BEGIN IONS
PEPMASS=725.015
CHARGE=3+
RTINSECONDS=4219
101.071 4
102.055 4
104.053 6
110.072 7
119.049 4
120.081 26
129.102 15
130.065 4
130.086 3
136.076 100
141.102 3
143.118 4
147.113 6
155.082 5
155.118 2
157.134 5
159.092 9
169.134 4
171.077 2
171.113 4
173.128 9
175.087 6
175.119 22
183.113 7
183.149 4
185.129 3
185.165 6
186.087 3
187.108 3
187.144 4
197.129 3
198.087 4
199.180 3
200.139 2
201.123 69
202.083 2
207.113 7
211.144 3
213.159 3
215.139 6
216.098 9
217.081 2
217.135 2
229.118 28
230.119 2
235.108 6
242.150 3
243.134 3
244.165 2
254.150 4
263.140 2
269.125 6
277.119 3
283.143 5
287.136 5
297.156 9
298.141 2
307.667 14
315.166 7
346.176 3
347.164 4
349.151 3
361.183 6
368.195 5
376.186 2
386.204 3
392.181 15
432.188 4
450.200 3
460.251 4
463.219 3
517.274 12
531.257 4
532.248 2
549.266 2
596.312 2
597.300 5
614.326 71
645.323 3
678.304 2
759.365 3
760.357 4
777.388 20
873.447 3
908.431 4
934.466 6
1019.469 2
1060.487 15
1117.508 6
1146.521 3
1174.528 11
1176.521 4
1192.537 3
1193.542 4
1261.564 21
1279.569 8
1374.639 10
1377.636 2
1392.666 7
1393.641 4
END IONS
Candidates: {"DLYANTVLSGGSTMFPGVADR with an M+2 precursor": "75%", "DLYAN[Deamidated]TVLSGGSTMFPGVADR with an M+1 precursor": "15%"}
Deamidation and a 13C precursor both add about 1 Da.
Assignments (best match):
104.053 → imm. M
120.081 → imm. F
136.076 → imm. Y
143.118 → internal VA-CO
155.082 → internal PG
171.113 → internal VA
175.119 → y1
185.165 → internal VL-CO
186.087 → internal AN
198.087 → internal NT-H2O
201.123 → a2
202.083 → internal SGG
207.113 → internal YA-CO
213.159 → internal VL
216.098 → internal NT
229.118 → b2
235.108 → internal YA
254.150 → internal PGV
269.125 → internal ANT-H2O
287.136 → internal ANT
297.156 → internal NTV-H2O
307.667 → y6^2+
315.166 → internal NTV
349.151 → internal YAN
361.183 → y3
386.204 → internal ANTV
392.181 → b3
450.200 → internal YANT
460.251 → y4
463.219 → b4
517.274 → y5
532.248 → y10-NH3^2+
596.312 → y6-H2O
597.300 → y6-NH3
614.326 → y6
678.304 → b6
759.365 → b7-H2O
760.357 → b7-NH3
1377.636 → y14-NH3
1393.641 → b14-NH3

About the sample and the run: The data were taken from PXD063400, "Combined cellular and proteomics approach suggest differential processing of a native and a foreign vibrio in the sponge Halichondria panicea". Sample conditions: organism: Halichondria panicea; material: dissociated sponge cells. The digestion used trypsin. Instrument: Q Exactive Plus (fragmentation by HCD).